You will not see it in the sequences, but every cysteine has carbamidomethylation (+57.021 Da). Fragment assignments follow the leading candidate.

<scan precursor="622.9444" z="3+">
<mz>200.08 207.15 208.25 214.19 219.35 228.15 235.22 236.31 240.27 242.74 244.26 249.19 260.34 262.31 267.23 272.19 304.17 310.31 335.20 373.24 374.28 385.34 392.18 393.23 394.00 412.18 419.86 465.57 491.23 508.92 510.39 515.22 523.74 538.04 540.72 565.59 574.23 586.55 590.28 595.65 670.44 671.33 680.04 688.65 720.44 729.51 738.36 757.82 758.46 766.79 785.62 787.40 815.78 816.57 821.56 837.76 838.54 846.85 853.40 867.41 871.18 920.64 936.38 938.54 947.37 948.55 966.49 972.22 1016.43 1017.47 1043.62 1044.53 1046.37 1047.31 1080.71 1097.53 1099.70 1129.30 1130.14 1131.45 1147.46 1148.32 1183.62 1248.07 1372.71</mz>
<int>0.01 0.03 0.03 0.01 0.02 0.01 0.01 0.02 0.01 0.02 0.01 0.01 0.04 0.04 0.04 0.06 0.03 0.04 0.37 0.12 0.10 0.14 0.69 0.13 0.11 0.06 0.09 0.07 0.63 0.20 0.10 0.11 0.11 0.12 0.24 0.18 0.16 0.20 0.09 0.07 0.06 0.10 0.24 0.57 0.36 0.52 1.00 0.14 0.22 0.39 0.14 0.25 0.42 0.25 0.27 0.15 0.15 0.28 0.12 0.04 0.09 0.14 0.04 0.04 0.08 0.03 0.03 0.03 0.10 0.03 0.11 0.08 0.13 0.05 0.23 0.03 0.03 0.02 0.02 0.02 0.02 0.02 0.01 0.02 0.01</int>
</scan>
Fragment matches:
335.20 y2
392.18 y3
491.23 y4
310.31 y5++
720.44 y6
821.56 y7
920.64 y8
1080.71 y9
540.72 y9++
590.28 y10++
267.23 b2
787.40 b7
947.37 b8
1046.37 b9
523.74 b9++
1147.46 b10
574.23 b10++
688.65 b12++
738.36 b13++
766.79 b14++
846.85 b15++
412.18 b3-H2O
670.44 b6-H2O
671.33 b6-NH3
565.59 b10-H2O++
680.04 b12-H2O++
729.51 b13-H2O++
757.82 b14-H2O++
393.23 y3 isotope
948.55 b8 isotope
1047.31 b9 isotope
Candidate sequences:
1) HEYGNSVCVTTQVGCR [99%]
PTMs: only the fixed ones
Formula: C75H119N25O27S2
Precursor mass error: -1.9 ppm
Intensity explained: 65%
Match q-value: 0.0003
From protein: Probable dual-specificity RNA methyltransferase RlmN (rlmN, O34617)
Position in protein: 112-127
Order not shown by the fragments: H1-E2, Y3-S6

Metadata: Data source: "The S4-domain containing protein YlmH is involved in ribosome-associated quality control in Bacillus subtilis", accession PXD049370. Sample source (organism): Bacillus subtilis subsp. subtilis str. 168. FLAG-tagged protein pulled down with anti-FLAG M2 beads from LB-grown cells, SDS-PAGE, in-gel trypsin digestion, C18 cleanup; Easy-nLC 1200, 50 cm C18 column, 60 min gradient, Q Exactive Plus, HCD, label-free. Experimental condition: strain: 168; material: cells; medium: LB; extract: anti-FLAG affinity pull-down, in-gel tryptic digest. Digestion was done with trypsin. Acquisition instrument: Q Exactive Plus. MS2 resolution: low (0.5 m/z tolerance).